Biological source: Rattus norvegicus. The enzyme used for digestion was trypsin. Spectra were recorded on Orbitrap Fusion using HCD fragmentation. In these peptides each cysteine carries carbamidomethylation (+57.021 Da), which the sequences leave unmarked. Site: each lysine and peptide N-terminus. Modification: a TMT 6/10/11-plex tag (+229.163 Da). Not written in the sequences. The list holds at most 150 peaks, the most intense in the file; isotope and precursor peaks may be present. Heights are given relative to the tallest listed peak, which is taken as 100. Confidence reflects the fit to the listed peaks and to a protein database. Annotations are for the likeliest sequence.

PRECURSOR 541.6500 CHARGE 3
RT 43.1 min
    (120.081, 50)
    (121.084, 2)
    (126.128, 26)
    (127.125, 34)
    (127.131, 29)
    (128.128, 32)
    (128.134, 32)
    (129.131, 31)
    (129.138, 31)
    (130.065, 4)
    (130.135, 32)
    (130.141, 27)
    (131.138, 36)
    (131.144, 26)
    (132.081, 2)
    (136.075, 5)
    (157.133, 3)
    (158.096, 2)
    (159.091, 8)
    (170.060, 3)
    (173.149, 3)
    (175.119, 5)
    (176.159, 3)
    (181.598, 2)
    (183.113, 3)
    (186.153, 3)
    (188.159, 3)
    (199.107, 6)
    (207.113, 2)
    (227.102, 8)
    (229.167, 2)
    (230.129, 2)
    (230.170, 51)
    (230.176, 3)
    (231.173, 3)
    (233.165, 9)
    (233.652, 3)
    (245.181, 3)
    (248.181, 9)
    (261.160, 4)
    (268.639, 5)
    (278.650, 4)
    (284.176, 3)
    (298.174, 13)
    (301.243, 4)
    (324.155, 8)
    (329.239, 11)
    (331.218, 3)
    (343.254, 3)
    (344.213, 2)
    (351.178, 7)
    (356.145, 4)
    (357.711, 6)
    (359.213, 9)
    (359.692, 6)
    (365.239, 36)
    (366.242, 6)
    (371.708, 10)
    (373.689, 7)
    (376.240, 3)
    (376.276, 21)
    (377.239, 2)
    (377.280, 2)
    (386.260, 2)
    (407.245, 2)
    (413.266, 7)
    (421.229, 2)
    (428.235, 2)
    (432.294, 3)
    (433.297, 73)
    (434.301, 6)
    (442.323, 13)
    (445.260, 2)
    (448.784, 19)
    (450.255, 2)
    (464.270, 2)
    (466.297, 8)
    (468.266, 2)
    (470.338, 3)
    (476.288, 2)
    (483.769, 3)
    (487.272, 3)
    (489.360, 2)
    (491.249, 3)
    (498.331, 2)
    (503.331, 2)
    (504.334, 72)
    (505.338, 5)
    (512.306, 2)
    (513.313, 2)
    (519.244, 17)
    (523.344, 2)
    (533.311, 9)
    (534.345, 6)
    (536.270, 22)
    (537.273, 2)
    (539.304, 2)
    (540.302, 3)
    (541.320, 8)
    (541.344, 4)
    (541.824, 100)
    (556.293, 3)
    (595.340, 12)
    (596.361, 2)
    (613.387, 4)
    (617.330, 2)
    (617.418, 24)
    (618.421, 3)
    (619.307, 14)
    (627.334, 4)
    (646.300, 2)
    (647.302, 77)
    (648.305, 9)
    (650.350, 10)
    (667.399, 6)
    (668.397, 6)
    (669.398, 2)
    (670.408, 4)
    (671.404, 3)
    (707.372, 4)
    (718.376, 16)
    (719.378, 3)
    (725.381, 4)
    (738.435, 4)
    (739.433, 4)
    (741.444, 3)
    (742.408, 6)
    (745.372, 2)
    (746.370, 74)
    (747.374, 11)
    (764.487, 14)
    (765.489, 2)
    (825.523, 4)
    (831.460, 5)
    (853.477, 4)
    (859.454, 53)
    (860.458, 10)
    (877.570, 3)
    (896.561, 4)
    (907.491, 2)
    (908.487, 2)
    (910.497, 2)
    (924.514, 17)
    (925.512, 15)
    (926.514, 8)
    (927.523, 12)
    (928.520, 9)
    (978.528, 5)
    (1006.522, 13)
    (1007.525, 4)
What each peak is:
y_1+ +K: 376.276
y_2+ +G: 433.297
y_3+ +A: 504.334
y_4+ +L: 617.418
y_5+ +F: 764.487
y_6+ +L: 877.570
b_1+ +E: 359.213
b_2+ +C: 519.244
b_3+ +Q: 647.302
b_4+ +V: 746.370
b_5+ +L: 859.454
b_6+ +F: 1006.522
a_1+: 331.218
a_2+: 491.249
a_3+: 619.307
a_4+: 718.376
a_5+: 831.460
a_6+: 978.528
int LF-CO: 233.165
int LF: 261.160
Imm-F: 120.081
cleaved tag: 230.170
reporter ion: 126.128
reporter ion: 127.125
reporter ion: 127.131
reporter ion: 128.128
reporter ion: 128.134
reporter ion: 129.131
reporter ion: 129.138
reporter ion: 130.135
reporter ion: 130.141
reporter ion: 131.138
reporter ion: 131.144
Imm-F iso1: 121.084
cleaved tag iso1: 231.173
y_1+ iso1: 377.280
y_2+ iso1: 434.301
y_3+ iso1: 505.338
y_4+ iso1: 618.421
b_3+ iso1: 648.305
a_4+ iso1: 719.378
b_4+ iso1: 747.374
y_5+ iso1: 765.489
b_5+ iso1: 860.458
b_6+ iso1: 1007.525
Leading candidate: ECQVLFLAGK, 0.99
Modified residues: only the fixed ones
Formula: C68[13C]8H125N15[15N]2O19S
Precursor mass error: +0.9 ppm
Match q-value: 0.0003
Residues the ladder does not order: none